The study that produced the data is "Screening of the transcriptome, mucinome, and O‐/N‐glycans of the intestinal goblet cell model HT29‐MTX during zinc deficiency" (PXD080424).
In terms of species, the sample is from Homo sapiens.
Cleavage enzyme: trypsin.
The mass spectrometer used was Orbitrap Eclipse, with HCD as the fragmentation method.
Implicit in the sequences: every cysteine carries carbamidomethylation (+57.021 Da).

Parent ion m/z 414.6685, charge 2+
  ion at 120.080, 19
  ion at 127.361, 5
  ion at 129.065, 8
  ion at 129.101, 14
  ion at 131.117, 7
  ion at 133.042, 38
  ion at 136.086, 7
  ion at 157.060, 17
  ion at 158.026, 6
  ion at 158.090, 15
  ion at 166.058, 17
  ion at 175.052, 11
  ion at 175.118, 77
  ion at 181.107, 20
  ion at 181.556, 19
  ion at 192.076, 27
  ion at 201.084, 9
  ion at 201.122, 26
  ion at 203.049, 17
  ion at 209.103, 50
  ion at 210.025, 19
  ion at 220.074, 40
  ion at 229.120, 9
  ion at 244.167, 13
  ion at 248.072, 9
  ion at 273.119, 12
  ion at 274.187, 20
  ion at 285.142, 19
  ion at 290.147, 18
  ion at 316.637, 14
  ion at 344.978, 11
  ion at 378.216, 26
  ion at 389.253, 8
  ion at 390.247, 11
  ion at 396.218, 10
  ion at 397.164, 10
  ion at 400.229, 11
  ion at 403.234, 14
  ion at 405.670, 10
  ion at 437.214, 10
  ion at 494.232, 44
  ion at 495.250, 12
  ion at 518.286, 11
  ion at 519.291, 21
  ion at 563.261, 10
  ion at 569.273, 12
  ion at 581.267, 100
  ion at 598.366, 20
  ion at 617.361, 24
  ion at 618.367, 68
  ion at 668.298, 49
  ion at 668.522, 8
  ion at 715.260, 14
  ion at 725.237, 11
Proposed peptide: CSSGFDR
Estimated confidence: confident
Mods: only the fixed ones
Formula: C32H49N11O13S
Theoretical neutral mass: 827.3232 Da
Explained intensity: 41%
Cleavages seen: 6 of 6
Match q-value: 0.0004
Neutral mass: 827.322 Da
Order not fixed by the main ion series: none
Marked peaks:
* 120.080 = immonium F
* 133.042 = a1+
* 158.090 = y1-NH3+
* 175.118 = y1+
* 220.074 = a2+
* 248.072 = b2+
* 273.119 = y2-NH3+
* 290.147 = y2+
* 405.670 = prec-H2O++
* 437.214 = y3+
* 494.232 = y4+
* 563.261 = y5-H2O+
* 581.267 = y5+
* 668.298 = y6+